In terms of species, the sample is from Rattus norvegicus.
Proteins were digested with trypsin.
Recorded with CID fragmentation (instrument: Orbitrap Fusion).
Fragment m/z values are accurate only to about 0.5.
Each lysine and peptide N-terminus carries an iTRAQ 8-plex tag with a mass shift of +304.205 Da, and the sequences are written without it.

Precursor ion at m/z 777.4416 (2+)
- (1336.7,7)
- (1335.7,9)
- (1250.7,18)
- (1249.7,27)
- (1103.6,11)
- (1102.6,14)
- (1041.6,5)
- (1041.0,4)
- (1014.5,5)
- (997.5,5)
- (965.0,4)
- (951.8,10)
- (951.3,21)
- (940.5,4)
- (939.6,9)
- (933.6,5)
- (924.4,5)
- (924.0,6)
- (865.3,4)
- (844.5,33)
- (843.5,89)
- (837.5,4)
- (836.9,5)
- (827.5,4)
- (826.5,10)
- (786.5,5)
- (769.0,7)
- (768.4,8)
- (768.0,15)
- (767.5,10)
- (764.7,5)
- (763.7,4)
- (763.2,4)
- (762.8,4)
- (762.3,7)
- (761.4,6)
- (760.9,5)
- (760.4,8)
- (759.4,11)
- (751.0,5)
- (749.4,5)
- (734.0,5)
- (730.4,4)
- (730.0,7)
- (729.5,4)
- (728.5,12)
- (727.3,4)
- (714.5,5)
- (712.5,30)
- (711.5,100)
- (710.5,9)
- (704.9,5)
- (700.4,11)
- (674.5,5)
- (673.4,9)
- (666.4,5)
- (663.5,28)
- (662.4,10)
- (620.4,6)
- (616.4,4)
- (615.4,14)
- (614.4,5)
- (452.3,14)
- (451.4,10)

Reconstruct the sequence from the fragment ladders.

The precursor is at m/z 777.4416, its charge is 2+, and its neutral mass is 1552.869 Da.

Take water plus a proton (19.018) as the start and read the y series from the C-terminus:
y1 451.4: +432.4 = K(+304.21)
y2 614.4: +163.0 = Y
y3 711.5: +97.1 = P
y4 826.5: +115.0 = D
y5 939.6: +113.1 = L/I
y6 1102.6: +163.0 = Y
Taking the last y ion from MH+ leaves 451.3 = F with the terminal +304.21

b-ion ladder, read starting at the N-terminus, from a single proton (1.007):
b1 452.3: +451.3 = F with the terminal +304.21
b2 615.4: +163.1 = Y
b3 728.5: +113.1 = L/I
b4 843.5: +115.0 = D
b5 940.5: +97.0 = P
Remainder from the last b ion to MH+ minus water: 595.4 = a gap (could be K(+304.21) + Y, in either order)

The spectrum is assigned to FYIDPYK, calculated mass 1552.875 Da. Caveat: nothing in these steps tells L from I.

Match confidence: confident, 99%
Assigned peaks: [(451.4, "y1"), (614.4, "y2"), (711.5, "y3"), (826.5, "y4"), (939.6, "y5"), (1102.6, "y6"), (452.3, "b1"), (615.4, "b2"), (728.5, "b3"), (843.5, "b4"), (940.5, "b5"), (710.5, "b3-H2O"), (700.4, "a3"), (616.4, "b2 M+1"), (712.5, "y3 M+1"), (729.5, "b3 M+1"), (827.5, "y4 M+1"), (844.5, "b4 M+1")]